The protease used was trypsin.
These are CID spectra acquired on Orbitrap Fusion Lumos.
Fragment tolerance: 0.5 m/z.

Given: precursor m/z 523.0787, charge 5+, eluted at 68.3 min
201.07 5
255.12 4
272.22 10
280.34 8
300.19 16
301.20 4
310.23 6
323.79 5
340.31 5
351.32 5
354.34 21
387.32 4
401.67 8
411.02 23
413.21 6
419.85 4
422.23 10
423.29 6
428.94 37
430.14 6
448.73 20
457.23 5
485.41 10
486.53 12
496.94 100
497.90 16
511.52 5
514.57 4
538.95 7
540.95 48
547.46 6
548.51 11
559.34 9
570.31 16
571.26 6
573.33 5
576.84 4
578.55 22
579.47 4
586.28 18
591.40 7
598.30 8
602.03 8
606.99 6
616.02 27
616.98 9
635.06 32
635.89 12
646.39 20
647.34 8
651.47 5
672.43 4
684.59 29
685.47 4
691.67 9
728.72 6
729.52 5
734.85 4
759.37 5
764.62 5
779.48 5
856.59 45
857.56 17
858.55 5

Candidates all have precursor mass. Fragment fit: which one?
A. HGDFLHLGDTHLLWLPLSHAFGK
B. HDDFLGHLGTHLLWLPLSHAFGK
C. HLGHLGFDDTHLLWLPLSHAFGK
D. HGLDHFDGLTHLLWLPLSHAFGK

A
In terms of matched b and y ions, the counts are 32 for A, 26 for B, 28 for C and 29 for D.

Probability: 99%
Peaks accounted for:
m/z 310.23: b3
m/z 351.32: y3
m/z 354.34: b6 2+
m/z 411.02: b7 2+ or b11 3+
m/z 422.23: y4
m/z 428.94: y8 2+
m/z 448.73: b12 3+
m/z 457.23: b4
m/z 485.41: y9 2+
m/z 486.53: b13 3+
m/z 496.94: b9 2+
m/z 540.95: y14 3+
m/z 548.51: b14 3+
m/z 559.34: y5
m/z 570.31: b5
m/z 571.26: b5 isotope
m/z 578.55: y10 2+
m/z 586.28: b15 3+
m/z 616.02: b11 2+
m/z 635.06: y11 2+
m/z 646.39: y6
m/z 647.34: y6 isotope
m/z 672.43: b12 2+
m/z 691.67: y12 2+
m/z 759.37: y7
m/z 856.59: y8
m/z 857.56: y8 isotope